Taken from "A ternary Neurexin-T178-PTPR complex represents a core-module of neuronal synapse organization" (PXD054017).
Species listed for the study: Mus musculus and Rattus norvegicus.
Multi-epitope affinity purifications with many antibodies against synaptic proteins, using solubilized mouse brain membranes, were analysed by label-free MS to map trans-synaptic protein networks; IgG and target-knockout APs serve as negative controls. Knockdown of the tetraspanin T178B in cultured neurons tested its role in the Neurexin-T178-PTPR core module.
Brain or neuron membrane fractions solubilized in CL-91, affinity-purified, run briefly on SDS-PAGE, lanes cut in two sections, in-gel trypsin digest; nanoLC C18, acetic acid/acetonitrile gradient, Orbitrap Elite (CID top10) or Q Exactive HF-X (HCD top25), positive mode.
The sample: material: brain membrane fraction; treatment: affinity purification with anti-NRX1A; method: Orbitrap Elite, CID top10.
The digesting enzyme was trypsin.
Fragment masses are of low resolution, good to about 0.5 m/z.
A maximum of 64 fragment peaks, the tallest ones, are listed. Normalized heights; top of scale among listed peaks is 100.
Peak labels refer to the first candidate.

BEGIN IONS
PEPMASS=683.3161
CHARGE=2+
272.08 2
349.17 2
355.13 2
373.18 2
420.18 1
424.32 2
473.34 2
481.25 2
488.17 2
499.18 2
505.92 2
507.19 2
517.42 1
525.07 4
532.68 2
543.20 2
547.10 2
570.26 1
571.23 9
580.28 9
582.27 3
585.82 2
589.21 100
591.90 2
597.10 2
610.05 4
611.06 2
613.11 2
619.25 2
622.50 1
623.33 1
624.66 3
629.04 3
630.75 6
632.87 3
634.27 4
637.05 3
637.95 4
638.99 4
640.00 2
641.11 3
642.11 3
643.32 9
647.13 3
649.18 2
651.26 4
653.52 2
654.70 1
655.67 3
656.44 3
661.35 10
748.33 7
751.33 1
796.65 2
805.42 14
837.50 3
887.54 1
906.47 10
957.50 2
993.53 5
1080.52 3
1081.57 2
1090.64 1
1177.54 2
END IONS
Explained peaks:
* 349.17 = y3 +SSR
* 661.35 = y6 +PSQ
* 748.33 = y7 +S
* 805.42 = y8 +G
* 906.47 = y9 +T
* 993.53 = y10 +S
* 1080.52 = y11 +S
* 589.21 = y12 2+ +P
* 373.18 = b4
* 643.32 = y6-H2O
* 580.28 = y12-H2O 2+
* 1081.57 = y11 13C
Candidates, best first:
1) STPSSTGSPSQSSR (confidence 0.99)
Calculated mass: 1364.6168 Da
Mass error: +0.6 ppm
Bond coverage: 8 of 13
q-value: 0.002
Order not shown by the fragments: S1-T2, P9-Q11, S12-R14